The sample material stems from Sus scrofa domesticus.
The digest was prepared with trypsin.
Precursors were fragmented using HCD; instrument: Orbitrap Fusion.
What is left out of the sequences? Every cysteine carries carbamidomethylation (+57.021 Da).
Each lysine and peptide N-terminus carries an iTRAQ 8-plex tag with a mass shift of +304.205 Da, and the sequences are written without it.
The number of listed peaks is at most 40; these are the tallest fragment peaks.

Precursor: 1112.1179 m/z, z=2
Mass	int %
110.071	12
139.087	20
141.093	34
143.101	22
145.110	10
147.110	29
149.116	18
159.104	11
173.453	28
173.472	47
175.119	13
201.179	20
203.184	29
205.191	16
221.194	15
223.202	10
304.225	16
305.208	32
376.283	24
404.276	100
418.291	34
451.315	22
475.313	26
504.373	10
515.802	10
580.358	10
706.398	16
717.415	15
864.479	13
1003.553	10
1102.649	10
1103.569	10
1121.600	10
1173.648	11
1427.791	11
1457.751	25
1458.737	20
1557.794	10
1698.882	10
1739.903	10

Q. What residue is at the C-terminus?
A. Lysine (K).

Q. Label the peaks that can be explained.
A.
| m/z | ion |
|---|---|
| 451.315 | y1+ |
| 580.358 | y2+ |
| 717.415 | y3+ |
| 864.479 | y4+ |
| 1121.600 | y6+ |
| 404.276 | b1+ |
| 475.313 | b2+ |
| 706.398 | b5+ |
| 1003.553 | b8+ |
| 1102.649 | b9+ |
| 1173.648 | b10+ |
| 1103.569 | y6-H2O+ |
| 376.283 | a1+ |
| 110.071 | H immonium |
| 305.208 | whole tag |

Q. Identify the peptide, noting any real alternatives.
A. VAGSSPISVAWFHEK, probability 99%